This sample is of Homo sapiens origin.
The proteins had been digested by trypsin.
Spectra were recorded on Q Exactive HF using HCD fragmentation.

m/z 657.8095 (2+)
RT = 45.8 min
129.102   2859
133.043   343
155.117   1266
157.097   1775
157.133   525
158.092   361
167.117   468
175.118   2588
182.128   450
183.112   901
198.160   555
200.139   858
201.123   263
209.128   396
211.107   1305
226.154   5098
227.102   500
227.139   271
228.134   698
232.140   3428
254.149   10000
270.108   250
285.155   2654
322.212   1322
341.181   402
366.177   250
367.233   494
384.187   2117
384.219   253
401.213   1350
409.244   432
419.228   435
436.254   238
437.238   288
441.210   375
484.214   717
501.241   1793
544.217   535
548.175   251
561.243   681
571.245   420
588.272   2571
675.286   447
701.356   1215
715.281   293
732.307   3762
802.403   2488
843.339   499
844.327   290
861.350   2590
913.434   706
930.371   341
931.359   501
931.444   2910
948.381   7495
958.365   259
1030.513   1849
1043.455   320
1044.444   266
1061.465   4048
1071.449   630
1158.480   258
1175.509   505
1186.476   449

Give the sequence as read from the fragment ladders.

Since the precursor at m/z 657.8095 has charge 2+, its neutral mass is 1313.604 Da.

Reading the y ions from the C-terminus, with water plus a proton (19.018) as the start:
y1 175.118: +156.100 = R
y3 401.213: +226.095 = a gap (could be E + P, in either order)
y4 561.243: +160.030 = C(+57.02)
y5 675.286: +114.043 = N
y6 732.307: +57.021 = G
y7 861.350: +129.043 = E
y8 948.381: +87.031 = S
y9 1061.465: +113.084 = L/I
y10 1175.509: +114.044 = N
MH+ exceeds the last y ion by 139.10, corresponding to L/I with the terminal +26.02

b-ion ladder, read starting at the N-terminus, from a single proton (1.007):
b2 254.149: +253.142 = a gap (could be P + R, in either order)
b3 367.233: +113.084 = L/I

These singly charged ions give only part of the sequence: [+26.0157]-LNLSEGNC[+57.0215](226.095 Da)R. I and L are not distinguished.

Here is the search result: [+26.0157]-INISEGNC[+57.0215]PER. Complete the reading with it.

PE weighs 226.095, for the gap of 226.095.
Peptide mass: 1313.603 Da (calculated).

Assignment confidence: 85%
What each peak is: b2 at 254.149 | y8 at 948.381 | a2 at 226.154 | y9 at 1061.465 | y6 at 732.307 | y7 at 861.350 | y1 at 175.118 | y3-NH3 at 384.187 | y3 at 401.213 | internal IS-H2O at 183.112 | internal NI-CO at 200.139 | internal NI at 228.134 | y4 at 561.243 | y4-NH3 at 544.217 | y10 at 1175.509 | y8-NH3 at 931.359 | internal PE at 227.102 | y7-H2O at 843.339 | b3 at 367.233 | y5 at 675.286 | y1-NH3 at 158.092 | Imm-C(cam) at 133.043 | y8-H2O at 930.371 | y9-H2O at 1043.455 | y6-NH3 at 715.281 | y7-NH3 at 844.327 | b4-NH3 at 437.238 | y9-NH3 at 1044.444 | internal IS at 201.123 | y10-NH3 at 1158.480 | b4-H2O at 436.254